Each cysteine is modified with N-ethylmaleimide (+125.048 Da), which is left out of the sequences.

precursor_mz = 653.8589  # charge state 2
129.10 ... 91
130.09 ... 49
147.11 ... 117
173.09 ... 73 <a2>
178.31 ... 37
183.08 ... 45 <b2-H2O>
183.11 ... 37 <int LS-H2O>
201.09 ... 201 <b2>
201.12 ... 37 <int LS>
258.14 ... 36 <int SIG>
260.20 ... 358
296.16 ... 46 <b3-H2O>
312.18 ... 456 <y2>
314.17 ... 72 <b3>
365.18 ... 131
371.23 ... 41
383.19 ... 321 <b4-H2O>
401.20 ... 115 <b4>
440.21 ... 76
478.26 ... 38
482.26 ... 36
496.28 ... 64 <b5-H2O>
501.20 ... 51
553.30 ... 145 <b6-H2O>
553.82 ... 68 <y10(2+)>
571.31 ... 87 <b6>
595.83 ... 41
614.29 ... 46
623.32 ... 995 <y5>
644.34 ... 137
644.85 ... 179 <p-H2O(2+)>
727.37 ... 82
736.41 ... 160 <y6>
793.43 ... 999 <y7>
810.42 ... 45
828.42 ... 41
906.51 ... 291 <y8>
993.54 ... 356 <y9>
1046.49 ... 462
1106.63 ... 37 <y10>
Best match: EALSIGIPVDHR
Estimated probability: 99%
Modified residues: none; Precursor mass error: -0.7 ppm; Matched intensity: 72%; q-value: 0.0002; Order not fixed by the main ion series: E1-A2, P8-D10, H11-R12

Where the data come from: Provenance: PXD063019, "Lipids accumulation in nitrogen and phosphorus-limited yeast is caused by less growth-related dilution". Species listed for the study: Yarrowia lipolytica and Rhodotorula toruloides. Conditions of this sample: strain: IFO0880; material: cells; method: label-free data-dependent acquisition, Orbitrap Fusion Lumos. For digestion, trypsin was used. Fragmented using HCD.